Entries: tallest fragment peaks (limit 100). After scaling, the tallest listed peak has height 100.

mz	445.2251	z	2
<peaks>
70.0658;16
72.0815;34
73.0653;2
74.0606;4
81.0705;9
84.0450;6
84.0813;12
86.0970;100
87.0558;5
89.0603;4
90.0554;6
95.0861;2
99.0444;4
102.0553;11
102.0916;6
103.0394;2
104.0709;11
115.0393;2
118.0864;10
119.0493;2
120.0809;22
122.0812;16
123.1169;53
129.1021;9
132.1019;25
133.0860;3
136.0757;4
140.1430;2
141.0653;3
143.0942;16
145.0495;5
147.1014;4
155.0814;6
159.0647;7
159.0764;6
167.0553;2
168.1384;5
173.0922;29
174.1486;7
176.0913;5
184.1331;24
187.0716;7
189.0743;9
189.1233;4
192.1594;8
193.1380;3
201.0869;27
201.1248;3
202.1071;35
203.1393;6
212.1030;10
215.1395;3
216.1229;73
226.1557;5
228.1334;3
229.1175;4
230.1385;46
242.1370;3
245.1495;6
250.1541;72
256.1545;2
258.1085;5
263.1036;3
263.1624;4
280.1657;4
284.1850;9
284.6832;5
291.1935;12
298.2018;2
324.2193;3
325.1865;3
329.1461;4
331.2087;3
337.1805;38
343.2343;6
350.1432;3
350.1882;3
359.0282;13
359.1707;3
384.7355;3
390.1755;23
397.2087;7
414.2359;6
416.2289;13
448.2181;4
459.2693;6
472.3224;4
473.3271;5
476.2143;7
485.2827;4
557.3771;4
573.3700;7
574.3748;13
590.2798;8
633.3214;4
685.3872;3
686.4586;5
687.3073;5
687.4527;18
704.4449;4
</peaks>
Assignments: 90.0554: y(1); 203.1393: y(2); 414.2359: y(4); 201.0869: b(2); 258.1085: b(3); 329.1461: b(4); 476.2143: b(5); 687.3073: b(7); 397.2087: y(4)-NH3; 173.0922: a(2); 448.2181: a(5); 325.1865: int. PNL; 359.1707: int. FPN; 70.0658: imm P; 84.0450: imm E-H2O; 86.0970: imm L/I; 87.0558: imm N; 102.0553: imm E; 120.0809: imm F
Peptide: AEGAFPNLA (confidence 99%)
Mods: none
Mass error: +1.7 ppm
Intensity explained: 24%
Bonds covered: 6 of 8
Protein match: Immediate early response gene 2 protein (IER2, Q9BTL4)
Taxon: Homo sapiens
Order taken from the database: A1-E2, P6-N7

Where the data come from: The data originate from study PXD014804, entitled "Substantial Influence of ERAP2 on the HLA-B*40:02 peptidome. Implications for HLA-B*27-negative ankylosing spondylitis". Source species: Homo sapiens. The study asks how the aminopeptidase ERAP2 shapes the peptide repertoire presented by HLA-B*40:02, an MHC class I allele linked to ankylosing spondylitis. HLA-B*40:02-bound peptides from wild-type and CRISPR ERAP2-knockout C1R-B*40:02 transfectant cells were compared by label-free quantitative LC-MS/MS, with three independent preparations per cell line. Conditions of this sample: strain: HMy2.C1R transfected with HLA-B*40:02; material: B lymphoblastoid cells; extract: HLA class I-bound peptides (W6/32 immunoaffinity, acid elution). Digestion protocol: none (no protease). Peptides were fragmented with HCD and the spectra were recorded on Q Exactive.